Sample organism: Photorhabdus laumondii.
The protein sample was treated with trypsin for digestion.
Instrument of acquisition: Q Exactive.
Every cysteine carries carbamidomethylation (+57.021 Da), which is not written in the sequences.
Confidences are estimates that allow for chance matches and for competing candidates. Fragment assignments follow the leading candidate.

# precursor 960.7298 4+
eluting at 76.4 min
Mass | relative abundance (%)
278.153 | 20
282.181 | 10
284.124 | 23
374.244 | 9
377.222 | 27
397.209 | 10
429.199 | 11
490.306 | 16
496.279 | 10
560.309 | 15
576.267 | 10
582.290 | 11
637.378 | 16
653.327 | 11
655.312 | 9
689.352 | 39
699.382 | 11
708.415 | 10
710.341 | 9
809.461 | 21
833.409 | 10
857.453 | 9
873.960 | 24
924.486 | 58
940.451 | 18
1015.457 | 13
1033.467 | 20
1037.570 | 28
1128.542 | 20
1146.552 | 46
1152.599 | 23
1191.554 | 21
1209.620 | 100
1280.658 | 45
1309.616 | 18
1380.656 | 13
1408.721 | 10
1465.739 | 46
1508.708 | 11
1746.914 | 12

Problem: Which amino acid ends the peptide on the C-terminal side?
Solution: The residue is lysine (K).

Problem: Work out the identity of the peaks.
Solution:
y(2) +MK	278.153
y(3) +V	377.222
y(4) +I	490.306
y(5) +F	637.378
y(6) +A	708.415
y(7) +T	809.461
y(8) +D	924.486
y(9) +I	1037.570
y(10) +D	1152.599
y(11) +G	1209.620
y(12) +A	1280.658
y(13) +Q	1408.721
y(14) +G	1465.739
y(17) +PAI	1746.914
y(17)²⁺	873.960
b(3) +FII	374.244
b(5) +GE	560.309
b(6) +E	689.352
b(9) +PCS	1033.467
b(10) +I	1146.552
b(11) +Y	1309.616
b(12) +A	1380.656
b(13) +Q	1508.708
b(9)-H2O	1015.457
b(10)-H2O	1128.542
PAI internal	282.181
DPA internal	284.124
DPAI internal	397.209
IGEE internal	429.199

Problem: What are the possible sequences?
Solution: FIIGEEPCSIYAQGSNLVDPAIGQAGDIDTAFIVMK (0.99)

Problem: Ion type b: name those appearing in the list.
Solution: b3, b5, b6, b9, b10, b11, b12 and b13.

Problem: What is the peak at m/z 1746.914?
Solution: Ion: y(17). m/z: 1746.914. Corresponds to the last 17 residues (PAIGQAGDIDTAFIVMK), charge 1+.

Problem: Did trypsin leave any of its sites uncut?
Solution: Zero missed sites.